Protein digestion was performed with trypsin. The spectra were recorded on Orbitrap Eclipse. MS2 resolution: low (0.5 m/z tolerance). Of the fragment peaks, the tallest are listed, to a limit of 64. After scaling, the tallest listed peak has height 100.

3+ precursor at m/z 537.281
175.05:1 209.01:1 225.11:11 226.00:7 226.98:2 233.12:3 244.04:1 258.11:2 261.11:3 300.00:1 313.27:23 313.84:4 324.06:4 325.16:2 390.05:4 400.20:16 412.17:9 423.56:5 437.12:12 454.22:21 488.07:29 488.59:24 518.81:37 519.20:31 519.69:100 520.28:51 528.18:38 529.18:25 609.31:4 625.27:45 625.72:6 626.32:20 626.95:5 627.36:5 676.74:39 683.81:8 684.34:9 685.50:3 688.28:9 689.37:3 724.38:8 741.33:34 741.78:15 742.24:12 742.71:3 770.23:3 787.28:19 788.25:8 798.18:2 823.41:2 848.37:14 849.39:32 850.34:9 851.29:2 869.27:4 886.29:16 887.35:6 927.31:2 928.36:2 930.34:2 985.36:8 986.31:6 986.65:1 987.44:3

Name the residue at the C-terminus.
Arginine (R).

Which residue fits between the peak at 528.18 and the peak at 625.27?
It works out to 97.09, which fits proline (P) (residue mass 97.05).

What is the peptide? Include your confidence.
KDNEGNEVVPKPQR
Estimated confidence: 99%

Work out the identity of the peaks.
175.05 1 y1
209.01 1 unassigned
225.11 11 unassigned
226.00 7 unassigned
226.98 2 unassigned
233.12 3 unassigned
244.04 1 b2
258.11 2 unassigned
261.11 3 unassigned
300.00 1 unassigned
313.27 23 y5++
313.84 4 unassigned
324.06 4 unassigned
325.16 2 unassigned
390.05 4 unassigned
400.20 16 y3
412.17 9 y7++
423.56 5 unassigned
437.12 12 unassigned
454.22 21 unassigned
488.07 29 unassigned
488.59 24 unassigned
518.81 37 unassigned
519.20 31 unassigned
519.69 100 unassigned
520.28 51 unassigned
528.18 38 y4
529.18 25 unassigned
609.31 4 unassigned
625.27 45 y5
625.72 6 unassigned
626.32 20 unassigned
626.95 5 unassigned
627.36 5 unassigned
676.74 39 unassigned
683.81 8 unassigned
684.34 9 y12++
685.50 3 unassigned
688.28 9 unassigned
689.37 3 unassigned
724.38 8 y6
741.33 34 y13++
741.78 15 unassigned
742.24 12 unassigned
742.71 3 unassigned
770.23 3 b7-NH3
787.28 19 b7
788.25 8 b7 M+1
798.18 2 unassigned
823.41 2 y7
848.37 14 unassigned
849.39 32 unassigned
850.34 9 unassigned
851.29 2 unassigned
869.27 4 b8-NH3
886.29 16 b8
887.35 6 b8 M+1
927.31 2 unassigned
928.36 2 unassigned
930.34 2 unassigned
985.36 8 b9
986.31 6 b9 M+1
986.65 1 unassigned
987.44 3 unassigned

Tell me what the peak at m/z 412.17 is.
Peak at m/z 412.17, assigned y7++: the last 7 residues (VVPKPQR), charge 2+.

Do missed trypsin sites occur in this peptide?
After K1; 1 in total.

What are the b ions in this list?
b2, b7, b8 and b9.